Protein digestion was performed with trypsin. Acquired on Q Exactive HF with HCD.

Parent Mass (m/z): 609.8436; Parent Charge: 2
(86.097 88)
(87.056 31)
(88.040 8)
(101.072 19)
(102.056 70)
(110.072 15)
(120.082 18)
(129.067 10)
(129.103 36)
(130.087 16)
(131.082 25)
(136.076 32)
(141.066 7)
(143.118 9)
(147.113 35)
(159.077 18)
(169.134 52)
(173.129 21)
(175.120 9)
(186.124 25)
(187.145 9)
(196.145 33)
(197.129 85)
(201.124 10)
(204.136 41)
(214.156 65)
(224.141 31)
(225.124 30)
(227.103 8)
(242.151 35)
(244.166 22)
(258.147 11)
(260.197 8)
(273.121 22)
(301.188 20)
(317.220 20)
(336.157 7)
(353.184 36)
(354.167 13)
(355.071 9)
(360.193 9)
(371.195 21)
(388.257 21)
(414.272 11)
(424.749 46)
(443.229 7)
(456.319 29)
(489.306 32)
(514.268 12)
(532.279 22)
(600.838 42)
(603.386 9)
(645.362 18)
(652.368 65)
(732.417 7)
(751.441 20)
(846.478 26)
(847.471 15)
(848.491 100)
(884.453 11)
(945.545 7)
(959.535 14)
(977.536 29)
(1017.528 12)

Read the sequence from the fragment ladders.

The 2+ precursor at m/z 609.8436 corresponds to a neutral mass of 1217.673 Da.

From the C-terminus, the y series, with water plus one proton (19.018) as its origin:
y1 147.113: +128.095 = K
y2 204.136: +57.023 = G
y3 317.220: +113.084 = L/I
y4 388.257: +71.037 = A
y5 489.306: +101.049 = T
y6 652.368: +163.062 = Y
y7 751.441: +99.073 = V
y8 848.491: +97.050 = P
y9 977.536: +129.045 = E
From the last y ion up to MH+: 241.14 = a mass that would fit L/I + Q

Start at 1.007 (a proton) and follow the b series from the N-terminus:
b2 242.151: +241.144 = a mass that would fit L/I + Q
b3 371.195: +129.044 = E

The steps fix [241.144]EPVYTALGK, where a mass stands for residues that they leave open. Each L may be isoleucine.

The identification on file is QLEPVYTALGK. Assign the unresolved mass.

241.144 = QL (calculated 241.143)
The peptide's calculated mass is 1217.666 Da.

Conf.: 99%
Fragment assignments:
  86.097 L/I immonium
  101.072 a1
  102.056 E immonium
  129.103 y1-H2O
  130.087 y1-NH3
  136.076 Y immonium
  147.113 y1
  169.134 int PV-CO
  186.124 y2-H2O
  197.129 int PV
  204.136 y2
  214.156 a2
  224.141 b2-H2O
  225.124 b2-NH3
  227.103 int EP
  242.151 b2
  317.220 y3
  336.157 int YTA
  353.184 b3-H2O
  354.167 b3-NH3
  360.193 int PVY
  371.195 b3
  388.257 y4
  424.749 y8(2+)
  489.306 y5
  532.279 int PVYTA
  600.838 precursor-H2O(2+)
  645.362 int PVYTAL
  652.368 y6
  751.441 y7
  848.491 y8
  884.453 b8-H2O
  977.536 y9